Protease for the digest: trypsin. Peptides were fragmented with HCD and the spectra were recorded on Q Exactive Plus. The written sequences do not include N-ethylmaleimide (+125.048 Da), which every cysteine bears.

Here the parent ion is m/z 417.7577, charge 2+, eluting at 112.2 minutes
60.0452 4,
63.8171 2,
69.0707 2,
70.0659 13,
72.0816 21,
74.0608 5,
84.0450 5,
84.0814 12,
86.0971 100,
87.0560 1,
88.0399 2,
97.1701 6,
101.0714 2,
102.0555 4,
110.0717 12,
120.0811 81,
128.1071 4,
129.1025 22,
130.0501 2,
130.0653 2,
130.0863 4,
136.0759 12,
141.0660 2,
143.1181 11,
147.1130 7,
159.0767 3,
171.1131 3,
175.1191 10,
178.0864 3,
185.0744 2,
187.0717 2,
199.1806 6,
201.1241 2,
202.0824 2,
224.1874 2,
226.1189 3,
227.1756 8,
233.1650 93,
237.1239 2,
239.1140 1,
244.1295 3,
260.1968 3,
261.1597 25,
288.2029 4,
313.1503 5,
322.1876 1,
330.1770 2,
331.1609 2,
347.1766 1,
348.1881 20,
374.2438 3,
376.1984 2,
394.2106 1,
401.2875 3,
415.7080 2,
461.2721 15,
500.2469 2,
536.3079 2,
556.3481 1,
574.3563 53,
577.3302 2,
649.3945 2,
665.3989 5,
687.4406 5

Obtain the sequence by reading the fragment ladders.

The precursor ion at m/z 417.7577 carries charge 2+, so its neutral mass is 833.501 Da.

y series read C-terminus first; origin at water plus a proton (19.018):
y1 147.1130: +128.0952 = K
y3 348.1881: +201.0751 = a gap that may be N + S (this step gives no order)
y4 461.2721: +113.0840 = L/I
y6 687.4406: +226.1685 = tentatively L/I + L/I
Spacing between the final y ion and MH+: 147.07 = F

The b series goes from the N-terminus, and its starting value is a proton (1.007):
b2 261.1597: +260.1524 = a gap that may be F + L/I (this step gives no order)
b3 374.2438: +113.0841 = L/I
b5 574.3563: +200.1125 = a gap that may be L/I + S, or T + V (this step gives no order)
Spacing between the final b ion and MH+ minus water: 242.14 = a gap that may be E + L/I, or K + N (this step gives no order)

From b 261.1597, y 687.4406 and the neutral mass: 113.08 = L/I
From b 574.3563, y 348.1881 and the neutral mass: 87.03 = S
From b 574.3563, y 147.1130 and the neutral mass: 114.05 = N

The matched peptide reads FILLSNK and has a calculated mass of 833.501 Da. Caveat: nothing in these steps tells L from I.

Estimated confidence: secure
Labelled peaks:
ion	m/z
y1	147.1130
y3	348.1881
y4	461.2721
y6	687.4406
b2	261.1597
b3	374.2438
b5	574.3563
y1-H2O	129.1025
y1-NH3	130.0863
y2-NH3	244.1295
y3-H2O	330.1770
y3-NH3	331.1609
b5-H2O	556.3481
a2	233.1650
IL-CO internal	199.1806
LS internal	201.1241
SN internal	202.0824
IL internal	227.1756
S immonium	60.0452
K-NH3 immonium	84.0814
L/I immonium	86.0971
N immonium	87.0560
F immonium	120.0811